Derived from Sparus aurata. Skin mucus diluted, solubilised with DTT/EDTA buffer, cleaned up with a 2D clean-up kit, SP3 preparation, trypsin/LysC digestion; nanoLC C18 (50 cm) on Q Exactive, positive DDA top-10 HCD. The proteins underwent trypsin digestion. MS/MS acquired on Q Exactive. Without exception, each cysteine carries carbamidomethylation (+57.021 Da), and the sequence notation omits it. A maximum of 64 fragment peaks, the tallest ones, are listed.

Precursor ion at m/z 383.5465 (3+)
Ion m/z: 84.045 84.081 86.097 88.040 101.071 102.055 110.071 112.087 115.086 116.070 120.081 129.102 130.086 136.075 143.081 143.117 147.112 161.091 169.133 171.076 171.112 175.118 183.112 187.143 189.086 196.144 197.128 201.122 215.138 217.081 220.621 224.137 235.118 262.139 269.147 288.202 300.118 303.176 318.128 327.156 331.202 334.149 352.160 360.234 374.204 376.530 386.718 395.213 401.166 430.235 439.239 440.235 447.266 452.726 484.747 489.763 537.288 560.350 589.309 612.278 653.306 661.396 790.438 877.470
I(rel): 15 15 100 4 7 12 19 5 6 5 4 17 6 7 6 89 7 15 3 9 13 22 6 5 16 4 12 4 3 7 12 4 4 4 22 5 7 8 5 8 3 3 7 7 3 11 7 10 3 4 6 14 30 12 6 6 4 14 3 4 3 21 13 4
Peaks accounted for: Imm-E-H2O = 84.045, Imm-K-NH3 = 84.081, Imm-L/I = 86.097, Imm-E = 102.055, Imm-R-NH3 = 112.087, a2+ = 143.117, internal TS-CO = 161.091, internal TS-H2O = 171.076, b2+ = 171.112, y1+ = 175.118, internal IS-H2O = 183.112, internal IT-CO = 187.143, internal TS = 189.086, internal IT-H2O = 197.128, internal IS = 201.122, internal IT = 215.138, internal SE = 217.081, y4++ = 224.137, internal TSE-H2O = 300.118, internal TSE = 318.128, y6++ = 331.202, y3+ = 360.234, y7-H2O++ = 386.718, y4-NH3+ = 430.235, y8++ = 439.239, y4+ = 447.266, y9++ = 489.763, y5+ = 560.350, y6+ = 661.396, y7+ = 790.438, y8+ = 877.470
Putative IDs:
#1 GITSETISGKR (prob. 99%)
Modified residues: none
Calculated monoisotopic mass: 1147.6197 Da
Mass error: -1.8 ppm
Explained intensity: 66%
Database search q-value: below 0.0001
Protein: Plasminogen (PLG, A0A671V3J7)